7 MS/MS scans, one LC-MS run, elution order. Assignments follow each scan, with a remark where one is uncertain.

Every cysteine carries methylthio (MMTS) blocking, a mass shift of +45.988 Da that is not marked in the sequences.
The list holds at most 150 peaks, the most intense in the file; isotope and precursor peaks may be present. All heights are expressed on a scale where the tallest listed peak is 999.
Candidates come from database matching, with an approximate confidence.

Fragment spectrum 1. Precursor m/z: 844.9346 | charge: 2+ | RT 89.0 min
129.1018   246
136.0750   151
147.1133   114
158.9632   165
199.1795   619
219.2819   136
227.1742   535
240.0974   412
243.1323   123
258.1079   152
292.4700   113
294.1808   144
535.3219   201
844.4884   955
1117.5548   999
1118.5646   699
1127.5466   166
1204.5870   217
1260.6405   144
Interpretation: ILEQSPQNNELQFK via the M+1 peak
Estimated confidence: fairly confident, 90%
Mods: none
Backbone bonds with an ion: 6 of 13
Measured neutral mass: 1687.855 Da (M+1 peak)
Peak assignments: 147.1133 = y1, 294.1808 = y2, 535.3219 = y4, 1117.5548 = y9, 1204.5870 = y10, 227.1742 = b2, 129.1018 = y1-H2O, 199.1795 = a2, 240.0974 = internal EQ-H2O, 243.1323 = internal LE, 258.1079 = internal EQ, 1118.5646 = y9 M+1

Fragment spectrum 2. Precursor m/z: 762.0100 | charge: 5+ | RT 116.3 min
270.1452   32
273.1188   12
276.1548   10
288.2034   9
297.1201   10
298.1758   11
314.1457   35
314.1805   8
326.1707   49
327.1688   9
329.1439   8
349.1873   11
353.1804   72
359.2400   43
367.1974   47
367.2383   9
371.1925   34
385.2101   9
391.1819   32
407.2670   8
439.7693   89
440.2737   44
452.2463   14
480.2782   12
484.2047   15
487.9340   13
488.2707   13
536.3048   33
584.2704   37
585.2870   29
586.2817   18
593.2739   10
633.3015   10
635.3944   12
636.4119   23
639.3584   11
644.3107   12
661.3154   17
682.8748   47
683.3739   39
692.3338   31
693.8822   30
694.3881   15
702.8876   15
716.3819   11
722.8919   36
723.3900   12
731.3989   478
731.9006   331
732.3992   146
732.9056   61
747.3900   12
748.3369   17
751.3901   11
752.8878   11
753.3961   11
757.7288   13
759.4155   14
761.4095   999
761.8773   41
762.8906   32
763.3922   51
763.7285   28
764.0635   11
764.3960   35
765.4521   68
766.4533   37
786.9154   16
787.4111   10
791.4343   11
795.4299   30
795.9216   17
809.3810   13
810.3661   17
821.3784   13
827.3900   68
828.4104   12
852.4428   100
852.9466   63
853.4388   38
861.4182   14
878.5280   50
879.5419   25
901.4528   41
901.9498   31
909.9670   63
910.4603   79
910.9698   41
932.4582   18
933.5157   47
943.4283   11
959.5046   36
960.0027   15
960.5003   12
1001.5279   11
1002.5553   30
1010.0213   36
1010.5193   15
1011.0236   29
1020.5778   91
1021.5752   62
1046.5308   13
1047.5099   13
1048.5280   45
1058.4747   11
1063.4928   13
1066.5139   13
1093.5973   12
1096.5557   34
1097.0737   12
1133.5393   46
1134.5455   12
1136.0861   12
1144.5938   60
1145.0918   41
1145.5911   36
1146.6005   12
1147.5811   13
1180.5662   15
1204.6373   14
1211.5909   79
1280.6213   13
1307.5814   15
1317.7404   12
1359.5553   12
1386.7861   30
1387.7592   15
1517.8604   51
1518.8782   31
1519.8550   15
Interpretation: TKPLPVEPASPSISLPTATVDNQPSGQVDSRPLHIR via the M+1 peak
Estimated confidence: confident, 99%
Mods: none
Backbone bonds with an ion: 17 of 35
Measured neutral mass: 3805.014 Da (M+1 peak)
Peak assignments: 288.2034 = y2, 635.3944 = y5, 878.5280 = y7, 439.7693 = y7^2+, 639.3584 = y11^2+, 682.8748 = y12^2+, 731.3989 = y13^2+, 487.9340 = y13^3+, 795.4299 = y14^2+, 852.4428 = y15^2+, 909.9670 = y16^2+, 959.5046 = y17^2+, 1010.0213 = y18^2+, 1144.5938 = y21^2+, 636.4119 = b6, 765.4521 = b7, 1020.5778 = b10, 1317.7404 = b13, 702.8876 = b14^2+, 1517.8604 = b15, 722.8919 = y13-NH3^2+, 786.9154 = y14-NH3^2+, 901.4528 = y16-NH3^2+, 1136.0861 = y21-NH3^2+, 1002.5553 = b10-H2O, 1387.7592 = b14-NH3, 693.8822 = b14-H2O^2+, 270.1452 = internal PTA, 273.1188 = internal SGQ, 298.1758 = internal PSI, 326.1707 = internal PVE, 329.1439 = internal VDN, 353.1804 = internal PASP, 371.1925 = internal PTAT, 385.2101 = internal SPSI, 407.2670 = internal PLPV, 536.3048 = internal PLPVE, 584.2704 = internal PSGQVD, 585.2870 = internal PTATVD, 440.2737 = y7^2+ M+1, 488.2707 = y13^3+ M+1, 683.3739 = y12^2+ M+1, 694.3881 = b14-H2O^2+ M+1, 723.3900 = y13-NH3^2+ M+1, 731.9006 = y13^2+ M+1, 732.3992 = y13^2+ M+2, 732.9056 = y13^2+ M+3, 766.4533 = b7 M+1, 787.4111 = y14-NH3^2+ M+1, 852.9466 = y15^2+ M+1, 901.9498 = y16-NH3^2+ M+1, 960.0027 = y17^2+ M+1, 960.5003 = y17^2+ M+2, 1010.5193 = y18^2+ M+1, 1011.0236 = y18^2+ M+2, 1021.5752 = b10 M+1, 1145.0918 = y21^2+ M+1, 1145.5911 = y21^2+ M+2

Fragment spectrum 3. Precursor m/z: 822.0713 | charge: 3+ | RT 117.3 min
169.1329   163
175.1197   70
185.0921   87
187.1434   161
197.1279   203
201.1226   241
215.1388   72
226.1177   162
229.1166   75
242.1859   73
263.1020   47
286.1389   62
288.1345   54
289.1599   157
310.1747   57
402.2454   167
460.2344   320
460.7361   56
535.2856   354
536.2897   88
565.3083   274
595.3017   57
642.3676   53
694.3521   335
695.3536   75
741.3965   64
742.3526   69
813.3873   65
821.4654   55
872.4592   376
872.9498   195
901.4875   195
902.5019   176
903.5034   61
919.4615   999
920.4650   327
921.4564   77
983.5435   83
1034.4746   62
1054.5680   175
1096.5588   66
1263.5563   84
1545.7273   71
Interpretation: LKPTAETLEAFDNDPQEYINR
Estimated confidence: confident, 99%
Mods: none
Backbone bonds with an ion: 11 of 20
Measured neutral mass: 2463.192 Da
Peak assignments: 175.1197 = y1, 289.1599 = y2, 402.2454 = y3, 565.3083 = y4, 694.3521 = y5, 919.4615 = y7, 460.2344 = y7^2+, 1034.4746 = y8, 1263.5563 = y10, 242.1859 = b2, 983.5435 = b9, 1054.5680 = b10, 1545.7273 = b14, 813.3873 = b15-NH3^2+, 187.1434 = internal TL-CO, 197.1279 = internal TL-H2O, 215.1388 = internal TL, 226.1177 = internal PQ, 263.1020 = internal FD, 460.7361 = y7^2+ M+1, 695.3536 = y5 M+1, 920.4650 = y7 M+1

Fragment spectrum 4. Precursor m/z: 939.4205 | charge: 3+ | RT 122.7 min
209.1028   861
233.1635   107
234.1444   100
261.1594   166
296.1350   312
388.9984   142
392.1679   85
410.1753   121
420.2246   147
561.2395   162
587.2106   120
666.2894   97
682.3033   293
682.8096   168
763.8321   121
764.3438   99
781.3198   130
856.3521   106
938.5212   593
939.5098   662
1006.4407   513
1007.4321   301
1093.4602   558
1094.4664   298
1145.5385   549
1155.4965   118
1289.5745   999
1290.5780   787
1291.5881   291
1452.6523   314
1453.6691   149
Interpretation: AHSNPFSDHQLEYPVSPQDMDWSK via the M+1 peak
Estimated confidence: confident, 99%
Mods: none
Backbone bonds with an ion: 13 of 23
Measured neutral mass: 2815.240 Da (M+1 peak)
Peak assignments: 234.1444 = y2, 420.2246 = y3, 666.2894 = y5, 781.3198 = y6, 1006.4407 = y8, 1093.4602 = y9, 1289.5745 = y11, 1452.6523 = y12, 209.1028 = b2, 296.1350 = b3, 410.1753 = b4, 856.3521 = b8, 561.2395 = b10^2+, 682.3033 = b12^2+, 763.8321 = b13^2+, 392.1679 = b4-H2O, 587.2106 = internal PQDMD, 682.8096 = b12^2+ M+1, 1094.4664 = y9 M+1, 1290.5780 = y11 M+1, 1291.5881 = y11 M+2

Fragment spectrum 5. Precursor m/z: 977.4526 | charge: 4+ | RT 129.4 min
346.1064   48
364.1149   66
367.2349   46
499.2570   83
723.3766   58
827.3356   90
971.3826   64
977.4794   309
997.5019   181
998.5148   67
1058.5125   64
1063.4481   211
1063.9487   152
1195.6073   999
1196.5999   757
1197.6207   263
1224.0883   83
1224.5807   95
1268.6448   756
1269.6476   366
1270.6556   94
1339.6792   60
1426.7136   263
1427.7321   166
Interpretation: SSWHEAEPNKDEEEGTDLAIEDGAVPTPTFTTFQR via the M+2 peak
Estimated confidence: tentative, 60%
Lower-ranked matches: something else, tentative, 40%
Measured neutral mass: 3905.781 Da (M+2 peak)
Peak assignments: 997.5019 = y8, 499.2570 = y8^2+, 1195.6073 = y10, 827.3356 = b7, 971.3826 = b17^2+, 1063.4481 = b19^2+, 1063.9487 = b19^2+ M+1

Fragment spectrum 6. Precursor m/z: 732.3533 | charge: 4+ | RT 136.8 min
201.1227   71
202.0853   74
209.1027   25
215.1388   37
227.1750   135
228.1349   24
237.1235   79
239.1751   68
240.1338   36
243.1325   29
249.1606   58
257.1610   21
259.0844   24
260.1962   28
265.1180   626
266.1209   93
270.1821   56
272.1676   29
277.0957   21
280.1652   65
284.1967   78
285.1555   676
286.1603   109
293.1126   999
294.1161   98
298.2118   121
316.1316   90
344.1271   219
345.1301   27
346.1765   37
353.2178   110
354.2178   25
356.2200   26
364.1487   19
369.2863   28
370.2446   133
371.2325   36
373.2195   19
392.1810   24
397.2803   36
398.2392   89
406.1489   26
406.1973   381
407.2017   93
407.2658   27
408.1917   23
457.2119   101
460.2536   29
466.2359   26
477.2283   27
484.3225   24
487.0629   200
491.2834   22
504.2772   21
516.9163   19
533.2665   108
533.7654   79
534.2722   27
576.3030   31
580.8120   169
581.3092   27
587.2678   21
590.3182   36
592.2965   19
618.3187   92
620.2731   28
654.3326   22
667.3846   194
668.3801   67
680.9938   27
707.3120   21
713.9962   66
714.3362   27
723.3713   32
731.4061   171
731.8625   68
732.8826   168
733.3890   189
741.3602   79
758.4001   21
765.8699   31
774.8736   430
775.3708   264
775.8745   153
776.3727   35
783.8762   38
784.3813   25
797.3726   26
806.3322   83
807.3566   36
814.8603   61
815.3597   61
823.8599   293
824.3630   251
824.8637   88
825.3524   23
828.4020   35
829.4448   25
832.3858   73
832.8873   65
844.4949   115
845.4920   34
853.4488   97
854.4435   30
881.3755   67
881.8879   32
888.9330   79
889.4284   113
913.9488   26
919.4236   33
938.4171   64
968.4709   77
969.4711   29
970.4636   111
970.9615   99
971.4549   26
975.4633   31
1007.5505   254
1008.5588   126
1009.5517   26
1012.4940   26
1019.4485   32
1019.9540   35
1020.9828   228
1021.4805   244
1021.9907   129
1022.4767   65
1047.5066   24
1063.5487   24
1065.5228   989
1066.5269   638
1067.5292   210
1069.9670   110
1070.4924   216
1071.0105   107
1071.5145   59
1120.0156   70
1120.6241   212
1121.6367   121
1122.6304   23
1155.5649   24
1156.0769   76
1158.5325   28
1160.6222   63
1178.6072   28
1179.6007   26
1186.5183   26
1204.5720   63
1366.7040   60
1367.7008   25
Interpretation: YELIAVVTYIDPHRNS[Phospho]FSSGHSTPR
Estimated confidence: fairly confident, 95%
Mods: phosphorylation on S16
Backbone bonds with an ion: 15 of 24
Measured neutral mass: 2925.384 Da
Peak assignments: 272.1676 = y2, 373.2195 = y3, 460.2536 = y4, 654.3326 = y6, 741.3602 = y7, 828.4020 = y8, 975.4633 = y9, 823.8599 = y14^2+, 881.3755 = y15^2+, 1019.4485 = y17^2+, 1069.9670 = y18^2+, 1204.5720 = y21^2+, 293.1126 = b2, 406.1973 = b3, 590.3182 = b5, 1158.5325 = y11-H3PO4, 774.8736 = y14-H3PO4^2+, 814.8603 = y14-H2O^2+, 832.3858 = y15-H3PO4^2+, 888.9330 = y16-H3PO4^2+, 970.4636 = y17-H3PO4^2+, 1020.9828 = y18-H3PO4^2+, 1155.5649 = y21-H3PO4^2+, 265.1180 = a2, 270.1821 = internal AVV, 284.1967 = internal IAV, 298.2118 = internal LIA, 356.2200 = internal ELI, 392.1810 = internal YID, 397.2803 = internal LIAV, 266.1209 = a2 M+1, 294.1161 = b2 M+1, 407.2017 = b3 M+1, 775.3708 = y14-H3PO4^2+ M+1, 775.8745 = y14-H3PO4^2+ M+2, 776.3727 = y14-H3PO4^2+ M+3, 815.3597 = y14-H2O^2+ M+1, 824.3630 = y14^2+ M+1, 824.8637 = y14^2+ M+2, 832.8873 = y15-H3PO4^2+ M+1, 889.4284 = y16-H3PO4^2+ M+1, 970.9615 = y17-H3PO4^2+ M+1, 971.4549 = y17-H3PO4^2+ M+2, 1019.9540 = y17^2+ M+1, 1021.4805 = y18-H3PO4^2+ M+1, 1021.9907 = y18-H3PO4^2+ M+2

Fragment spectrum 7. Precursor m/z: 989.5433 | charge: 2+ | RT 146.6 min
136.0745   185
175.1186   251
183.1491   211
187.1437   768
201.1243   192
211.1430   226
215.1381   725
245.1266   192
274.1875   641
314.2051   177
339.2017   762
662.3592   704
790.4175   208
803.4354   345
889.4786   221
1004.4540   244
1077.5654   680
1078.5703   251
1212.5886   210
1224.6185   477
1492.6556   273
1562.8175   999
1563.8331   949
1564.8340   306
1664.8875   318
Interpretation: TLVTPLQFSTVQPNLYR via the M+1 peak
Estimated confidence: confident, 99%
Mods: none
Backbone bonds with an ion: 9 of 16
Measured neutral mass: 1977.072 Da (M+1 peak)
Peak assignments: 175.1186 = y1, 662.3592 = y5, 790.4175 = y6, 889.4786 = y7, 1077.5654 = y9, 1224.6185 = y10, 1562.8175 = y13, 215.1381 = b2, 314.2051 = b3, 187.1437 = a2, 183.1491 = internal PL-CO, 201.1243 = internal VT, 211.1430 = internal PL, 339.2017 = internal PLQ, 136.0745 = Imm-Y, 1078.5703 = y9 M+1, 1563.8331 = y13 M+1, 1564.8340 = y13 M+2

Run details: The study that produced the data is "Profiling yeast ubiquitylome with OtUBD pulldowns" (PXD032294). Source species: Saccharomyces cerevisiae. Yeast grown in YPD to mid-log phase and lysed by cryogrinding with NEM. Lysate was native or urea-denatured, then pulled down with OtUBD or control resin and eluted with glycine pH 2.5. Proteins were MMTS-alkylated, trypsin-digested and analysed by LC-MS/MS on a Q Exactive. Sample details: material: whole cell lysate, affinity pulldown eluate; medium: YPD; time: mid-exponential phase. The digestion used trypsin. What were the spectra measured on? Q Exactive.